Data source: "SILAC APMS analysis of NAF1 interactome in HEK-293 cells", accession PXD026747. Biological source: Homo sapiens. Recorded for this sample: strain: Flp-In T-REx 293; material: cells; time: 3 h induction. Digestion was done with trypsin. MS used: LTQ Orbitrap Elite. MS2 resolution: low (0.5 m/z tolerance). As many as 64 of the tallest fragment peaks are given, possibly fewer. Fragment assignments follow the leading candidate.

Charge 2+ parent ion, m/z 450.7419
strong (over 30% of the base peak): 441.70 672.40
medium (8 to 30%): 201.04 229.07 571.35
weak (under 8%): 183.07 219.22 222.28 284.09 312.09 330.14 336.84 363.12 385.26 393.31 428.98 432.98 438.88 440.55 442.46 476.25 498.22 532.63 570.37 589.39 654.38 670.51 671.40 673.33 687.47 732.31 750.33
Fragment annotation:
mz,ion
385.26,y3 +YAK[+4.0251]
571.35,y4 +W
672.40,y5 +T
393.31,y6^2 +L
229.07,b2 +DL
330.14,b3 +T
750.33,b6 +WYA
654.38,y5-H2O
312.09,b3-H2O
201.04,a2
441.70,parent-H2O^2
673.33,y5 isotope
Suggested sequence: DLTWYAK[+4.0251]
Reliability: firm
Chemical formula: C43H57[2H]4N9O12; Theoretical neutral mass: 899.4691 Da; Precursor error: +0.2 ppm; Bonds covered: 5 of 6; Organism: Homo sapiens; Measured neutral mass: 899.469 Da; Residues whose order the peaks leave open: Y5-A6